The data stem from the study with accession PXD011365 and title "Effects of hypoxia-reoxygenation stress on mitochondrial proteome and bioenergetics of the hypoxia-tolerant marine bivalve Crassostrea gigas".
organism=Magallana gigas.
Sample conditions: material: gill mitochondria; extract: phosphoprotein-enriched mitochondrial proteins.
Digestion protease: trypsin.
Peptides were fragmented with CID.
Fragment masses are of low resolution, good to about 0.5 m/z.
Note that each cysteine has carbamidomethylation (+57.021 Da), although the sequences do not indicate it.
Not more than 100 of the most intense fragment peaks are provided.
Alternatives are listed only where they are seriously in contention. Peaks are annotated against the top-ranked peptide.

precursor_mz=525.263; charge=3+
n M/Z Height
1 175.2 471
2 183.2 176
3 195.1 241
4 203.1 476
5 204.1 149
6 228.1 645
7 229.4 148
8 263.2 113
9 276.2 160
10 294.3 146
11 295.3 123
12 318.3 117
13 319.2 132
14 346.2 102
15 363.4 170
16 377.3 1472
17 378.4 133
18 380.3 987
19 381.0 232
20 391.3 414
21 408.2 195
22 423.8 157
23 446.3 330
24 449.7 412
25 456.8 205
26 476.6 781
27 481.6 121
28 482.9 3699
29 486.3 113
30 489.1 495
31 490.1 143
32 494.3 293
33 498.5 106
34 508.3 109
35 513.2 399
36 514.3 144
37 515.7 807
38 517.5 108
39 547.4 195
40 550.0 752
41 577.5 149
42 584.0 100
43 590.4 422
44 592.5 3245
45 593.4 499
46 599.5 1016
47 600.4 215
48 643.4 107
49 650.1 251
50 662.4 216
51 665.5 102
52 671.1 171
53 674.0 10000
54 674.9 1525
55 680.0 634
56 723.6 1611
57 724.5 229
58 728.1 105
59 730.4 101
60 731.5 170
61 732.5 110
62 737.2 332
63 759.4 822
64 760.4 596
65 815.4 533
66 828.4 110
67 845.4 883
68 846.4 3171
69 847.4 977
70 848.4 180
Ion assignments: 175.2 is y1 +R | 377.3 is y3 +TT | 662.4 is y6 +DAV | 759.4 is y7 +P | 380.3 is y7^2+ | 592.5 is y11^2+ | 674.0 is y12^2+ +Y | 723.6 is y13^2+ +V | 482.9 is y13^3+ | 228.1 is b3 +GAV | 391.3 is b4 +Y | 815.4 is b8 | 456.8 is b9^2+ +P | 550.0 is b11^2+ +DA | 599.5 is b12^2+ +V | 650.1 is b13^2+ +T | 590.4 is b12-18^2+ | 378.4 is y3 isotope
Candidates, best first:
- GAVYMGHVPDAVTTR (confident)
Mods: none; Formula: C68H108N20O21S; Calculated mass: 1572.7719 Da; Intensity explained: 60%; Backbone bonds with an ion: 9 of 14; Order taken from the database: G1-A2, M5-V8, D10-A11